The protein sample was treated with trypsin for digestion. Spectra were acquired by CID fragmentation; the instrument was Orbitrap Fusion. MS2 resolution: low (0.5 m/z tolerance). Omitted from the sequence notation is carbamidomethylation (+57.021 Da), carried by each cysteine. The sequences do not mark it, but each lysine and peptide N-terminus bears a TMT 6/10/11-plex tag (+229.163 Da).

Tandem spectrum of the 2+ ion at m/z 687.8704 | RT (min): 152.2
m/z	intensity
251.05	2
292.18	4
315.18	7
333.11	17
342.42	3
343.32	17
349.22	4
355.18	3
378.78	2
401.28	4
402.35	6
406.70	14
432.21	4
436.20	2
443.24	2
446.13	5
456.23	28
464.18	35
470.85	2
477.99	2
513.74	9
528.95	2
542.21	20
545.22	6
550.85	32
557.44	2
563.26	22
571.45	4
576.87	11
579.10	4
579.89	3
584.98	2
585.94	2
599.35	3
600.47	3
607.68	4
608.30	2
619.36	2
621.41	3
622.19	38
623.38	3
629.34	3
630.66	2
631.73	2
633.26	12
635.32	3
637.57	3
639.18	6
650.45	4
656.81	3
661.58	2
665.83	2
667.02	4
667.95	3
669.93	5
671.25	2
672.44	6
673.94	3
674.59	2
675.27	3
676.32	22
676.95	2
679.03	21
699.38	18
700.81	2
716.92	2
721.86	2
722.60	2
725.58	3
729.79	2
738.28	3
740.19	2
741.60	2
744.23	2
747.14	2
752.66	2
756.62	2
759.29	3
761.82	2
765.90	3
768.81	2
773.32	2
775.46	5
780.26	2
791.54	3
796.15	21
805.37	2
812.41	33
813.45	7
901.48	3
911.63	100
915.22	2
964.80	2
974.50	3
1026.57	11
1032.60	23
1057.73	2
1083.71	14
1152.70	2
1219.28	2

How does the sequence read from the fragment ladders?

With m/z 687.8704 and charge 2+, the precursor has a neutral mass of 1373.726 Da.

y series, read from the C-terminus, beginning at water plus a proton (19.018):
y2 292.18: +273.16 = possibly C(+57.02) + L/I, or S + W (order not shown)
y3 349.22: +57.04 = G
y4 464.18: +114.96 = D
y5 563.26: +99.08 = V
y6 676.32: +113.06 = L/I
y7 775.46: +99.14 = V
y9 1032.60: +257.14 = possibly A + W, or C(+57.02) + P, or E + Q, or R + T (order not shown)
Remainder from the last y ion to MH+: 342.13 = L/I with the terminal +229.16

Beginning at a proton (1.007), read the b ions from the N-terminus:
b1 343.32: +342.31 = L/I with the terminal +229.16
b 699.38: +356.06 = a stretch of undetermined residues
b 812.41: +113.03 = L/I
b 911.63: +99.22 = V
b 1026.57: +114.94 = D
b 1083.71: +57.14 = G
Remaining mass between the last b ion and MH+ - H2O: 273.01 = possibly C(+57.02) + L/I, or S + W (order not shown)

Reading, N- to C-terminus: L[gap 257.14]VLVDG[gap 273.16] (unresolved stretches are given as masses). I and L are not distinguished.

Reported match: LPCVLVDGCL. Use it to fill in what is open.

- PC[+57.0215]: calculated 257.083, observed 257.14
- C[+57.0215]L: calculated 273.115, observed 273.16
Calculated mass 1373.725 Da; observed 1373.726 Da.

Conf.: 0.99
Ions assigned: {"292.18": "y2", "315.18": "a1", "343.32": "b1", "349.22": "y3", "446.13": "y4-H2O", "464.18": "y4", "545.22": "y5-H2O", "563.26": "y5", "676.32": "y6", "679.03": "prec-H2O 2+", "699.38": "b4", "775.46": "y7", "812.41": "b5", "813.45": "b5 isotope", "911.63": "b6", "1026.57": "b7", "1032.60": "y9", "1083.71": "b8"}